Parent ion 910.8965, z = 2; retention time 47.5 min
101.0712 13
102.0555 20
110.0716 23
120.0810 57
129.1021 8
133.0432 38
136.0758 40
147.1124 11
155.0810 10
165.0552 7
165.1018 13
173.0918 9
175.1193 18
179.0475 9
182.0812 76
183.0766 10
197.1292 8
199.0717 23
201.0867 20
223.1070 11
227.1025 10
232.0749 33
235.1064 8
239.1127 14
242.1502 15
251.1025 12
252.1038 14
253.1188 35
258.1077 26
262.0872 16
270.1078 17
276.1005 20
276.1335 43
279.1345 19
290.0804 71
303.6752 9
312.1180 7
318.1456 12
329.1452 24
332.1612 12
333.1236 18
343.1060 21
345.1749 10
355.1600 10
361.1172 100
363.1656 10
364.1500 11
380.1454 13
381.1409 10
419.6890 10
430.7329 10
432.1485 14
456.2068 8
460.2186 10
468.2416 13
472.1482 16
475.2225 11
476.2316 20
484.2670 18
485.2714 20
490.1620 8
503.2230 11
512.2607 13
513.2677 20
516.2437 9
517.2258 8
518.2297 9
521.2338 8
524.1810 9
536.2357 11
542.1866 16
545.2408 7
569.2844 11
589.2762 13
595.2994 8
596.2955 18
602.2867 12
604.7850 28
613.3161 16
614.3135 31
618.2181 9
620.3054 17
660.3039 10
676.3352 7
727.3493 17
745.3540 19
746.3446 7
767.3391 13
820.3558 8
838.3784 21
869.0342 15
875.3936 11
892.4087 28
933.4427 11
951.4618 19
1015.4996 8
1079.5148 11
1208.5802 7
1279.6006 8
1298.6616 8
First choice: FQSSAVM(+15.99)ALQEAC(+57.02)EAY (almost certain)
Modifications: oxidation on M7 and carbamidomethylation on C13
Elemental formula: C77H117N19O28S2
Theoretical neutral mass: 1819.7757 Da
Bond coverage: 11 of 15
Protein match: Histone H3.1 (H3C1, P68431)
Species: Homo sapiens
Annotated peaks: imm. Q at 101.0712; imm. E at 102.0555; imm. F at 120.0810; imm. C(cam) at 133.0432; imm. Y at 136.0758; y1 at 182.0812; y2-H2O at 235.1064; y2 at 253.1188; b2 at 276.1335; AVM(+15.99) internal at 318.1456; QEA internal at 329.1452; M(+15.99)AL internal at 332.1612; EAC(+57.02)-H2O internal at 343.1060; SSAV internal at 345.1749; EAC(+57.02) internal at 361.1172; b3 at 363.1656; y3-H2O at 364.1500; EAC(+57.02)E internal at 490.1620; b5-H2O at 503.2230; b5 at 521.2338; y4-H2O at 524.1810; y4 at 542.1866; b6-H2O at 602.2867; b6 at 620.3054; b7 at 767.3391; b8-H2O at 820.3558; b8 at 838.3784; b9-H2O at 933.4427; b9 at 951.4618; b10 at 1079.5148; b12 at 1279.6006

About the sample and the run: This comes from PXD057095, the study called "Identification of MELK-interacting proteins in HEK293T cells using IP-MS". Taxonomy: Homo sapiens. Recorded for this sample: strain: HEK293T; material: cell lysate; extract: anti-FLAG immunoprecipitate, 3×FLAG peptide eluate; time: 48 h after transfection. Proteins were cut into peptides with trypsin. The mass spectrometer used was Q Exactive HF, with HCD as the fragmentation method.